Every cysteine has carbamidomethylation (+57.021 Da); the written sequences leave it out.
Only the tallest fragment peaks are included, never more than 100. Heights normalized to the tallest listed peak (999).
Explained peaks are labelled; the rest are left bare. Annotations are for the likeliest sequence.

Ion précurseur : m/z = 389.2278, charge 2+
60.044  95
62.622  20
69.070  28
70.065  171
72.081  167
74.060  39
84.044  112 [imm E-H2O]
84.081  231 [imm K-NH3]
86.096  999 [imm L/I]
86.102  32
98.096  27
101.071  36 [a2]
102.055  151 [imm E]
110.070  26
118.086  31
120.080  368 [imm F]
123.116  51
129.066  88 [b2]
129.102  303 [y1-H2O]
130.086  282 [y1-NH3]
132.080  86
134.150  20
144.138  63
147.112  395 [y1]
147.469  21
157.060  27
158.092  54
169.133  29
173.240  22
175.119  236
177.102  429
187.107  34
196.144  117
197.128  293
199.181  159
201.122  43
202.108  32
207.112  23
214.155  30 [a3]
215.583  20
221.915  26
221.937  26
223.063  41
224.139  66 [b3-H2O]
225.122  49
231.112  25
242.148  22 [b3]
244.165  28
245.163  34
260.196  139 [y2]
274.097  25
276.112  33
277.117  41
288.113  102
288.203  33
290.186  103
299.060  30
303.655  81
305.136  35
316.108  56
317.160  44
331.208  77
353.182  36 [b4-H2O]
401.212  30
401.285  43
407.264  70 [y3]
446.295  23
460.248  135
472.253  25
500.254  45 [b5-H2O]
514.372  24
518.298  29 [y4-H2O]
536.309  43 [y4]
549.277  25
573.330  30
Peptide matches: {"AGIEFIK": "very likely, 95%"}
Modifications: none; Calculated monoisotopic mass: 776.4432 Da; Cleavages seen: 5 of 6; Taxon: Caenorhabditis elegans; Neutral mass: 776.441 Da; Order not fixed by the main ion series: A1-G2

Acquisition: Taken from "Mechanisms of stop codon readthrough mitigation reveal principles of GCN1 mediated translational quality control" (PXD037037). The study covers Caenorhabditis elegans and Homo sapiens. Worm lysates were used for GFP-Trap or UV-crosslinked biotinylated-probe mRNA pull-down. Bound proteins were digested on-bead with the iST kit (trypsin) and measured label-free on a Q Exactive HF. The peptides come from proteins digested with trypsin. Mass spectrometer Q Exactive HF, fragmentation HCD.